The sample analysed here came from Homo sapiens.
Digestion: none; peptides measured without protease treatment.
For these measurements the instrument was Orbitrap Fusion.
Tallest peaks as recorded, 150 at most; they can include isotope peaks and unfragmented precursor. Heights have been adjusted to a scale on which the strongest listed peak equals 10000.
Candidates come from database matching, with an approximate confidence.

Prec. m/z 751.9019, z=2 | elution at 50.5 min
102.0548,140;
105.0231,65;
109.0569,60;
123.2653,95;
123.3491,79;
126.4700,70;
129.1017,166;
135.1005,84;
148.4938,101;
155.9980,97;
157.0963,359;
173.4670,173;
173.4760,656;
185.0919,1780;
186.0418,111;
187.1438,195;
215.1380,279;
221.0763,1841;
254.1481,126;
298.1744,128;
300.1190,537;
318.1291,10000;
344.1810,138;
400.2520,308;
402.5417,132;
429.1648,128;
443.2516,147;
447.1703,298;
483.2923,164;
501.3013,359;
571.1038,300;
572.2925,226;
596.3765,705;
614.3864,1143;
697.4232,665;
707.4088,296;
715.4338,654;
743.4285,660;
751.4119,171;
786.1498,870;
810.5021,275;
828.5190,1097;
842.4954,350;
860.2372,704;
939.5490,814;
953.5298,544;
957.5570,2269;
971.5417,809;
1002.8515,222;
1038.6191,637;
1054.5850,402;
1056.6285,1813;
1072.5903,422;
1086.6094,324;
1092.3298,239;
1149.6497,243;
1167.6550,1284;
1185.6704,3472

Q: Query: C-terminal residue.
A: Aspartate, written D.

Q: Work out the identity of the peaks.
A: imm(E) at 102.0548 | int(PS-CO) at 157.0963 | int(PS) at 185.0919 | a2 at 187.1438 | b2 at 215.1380 | y2 at 221.0763 | b3-H2O at 254.1481 | y3-H2O at 300.1190 | y3 at 318.1291 | int(TLE) at 344.1810 | b4 at 400.2520 | y4-H2O at 429.1648 | int(TLEV) at 443.2516 | y4 at 447.1703 | b5-H2O at 483.2923 | b5 at 501.3013 | b6-H2O at 596.3765 | b6 at 614.3864 | b7-H2O at 697.4232 | b7 at 715.4338 | b8-H2O at 810.5021 | b8 at 828.5190 | b9-H2O at 939.5490 | b9 at 957.5570 | b10-H2O at 1038.6191 | b10 at 1056.6285 | b11-H2O at 1167.6550 | b11 at 1185.6704

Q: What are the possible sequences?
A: {"LTGKTITLEVEPSD": 0.99}

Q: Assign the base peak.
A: The m/z 318.1291 peak is y3, meaning the last 3 residues (PSD), charge 1+.

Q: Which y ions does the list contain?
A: y2, y3 and y4.

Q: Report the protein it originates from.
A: Ubiquitin-ribosomal protein eL40 fusion protein (UBA52, P62987), residues 8 to 21; number of other genes with the same peptide: 3.